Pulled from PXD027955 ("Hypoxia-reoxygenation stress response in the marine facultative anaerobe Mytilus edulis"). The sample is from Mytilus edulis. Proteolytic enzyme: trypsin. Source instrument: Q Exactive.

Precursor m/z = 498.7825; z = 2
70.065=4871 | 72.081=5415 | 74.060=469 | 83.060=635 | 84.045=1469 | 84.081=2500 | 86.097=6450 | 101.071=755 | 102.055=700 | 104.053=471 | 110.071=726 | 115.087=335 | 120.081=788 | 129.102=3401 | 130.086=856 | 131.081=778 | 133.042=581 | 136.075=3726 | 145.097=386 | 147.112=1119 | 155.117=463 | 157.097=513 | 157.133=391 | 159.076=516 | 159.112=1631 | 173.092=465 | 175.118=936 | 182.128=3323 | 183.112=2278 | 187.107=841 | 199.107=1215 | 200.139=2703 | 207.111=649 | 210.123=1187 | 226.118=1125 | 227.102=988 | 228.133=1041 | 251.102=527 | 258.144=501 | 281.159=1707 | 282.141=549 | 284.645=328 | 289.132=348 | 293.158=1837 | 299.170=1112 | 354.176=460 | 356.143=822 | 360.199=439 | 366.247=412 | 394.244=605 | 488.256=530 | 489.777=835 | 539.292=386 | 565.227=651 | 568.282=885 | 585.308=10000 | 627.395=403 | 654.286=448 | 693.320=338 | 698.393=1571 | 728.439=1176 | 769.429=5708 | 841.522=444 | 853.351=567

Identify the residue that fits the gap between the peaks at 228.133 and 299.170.
The observed gap, 71.037, agrees with the residue mass of alanine (A), 71.037.

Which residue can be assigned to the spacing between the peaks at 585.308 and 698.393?
Gap of 113.085 observed, consistent with residue mass 113.084 for leucine or isoleucine (L/I).

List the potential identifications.
QVALPQQGR, 99%

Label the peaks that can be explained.
ion	m/z
immonium P	70.065
immonium V	72.081
immonium Q-NH3	84.045
immonium L/I	86.097
a1	101.071
y1	175.118
a2	200.139
b2-H2O	210.123
internal-PQ	226.118
b2	228.133
b3-H2O	281.159
b3-NH3	282.141
y5-NH3(2+)	284.645
y5(2+)	293.158
b3	299.170
internal-PQQ	354.176
y3	360.199
b4-H2O	394.244
y4	488.256
parent-H2O(2+)	489.777
y5-NH3	568.282
y5	585.308
y6	698.393
y7	769.429

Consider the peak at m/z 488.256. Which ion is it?
m/z 488.256, ion y4, the last 4 residues (QQGR), charge 1+.

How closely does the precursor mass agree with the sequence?
The m/z should be 498.7829 in theory, so the error is -0.8 ppm.

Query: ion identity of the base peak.
That peak, m/z 585.308, is y5: the last 5 residues (PQQGR), charge 1+.

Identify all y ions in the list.
y1, y3, y4, y5, y6 and y7.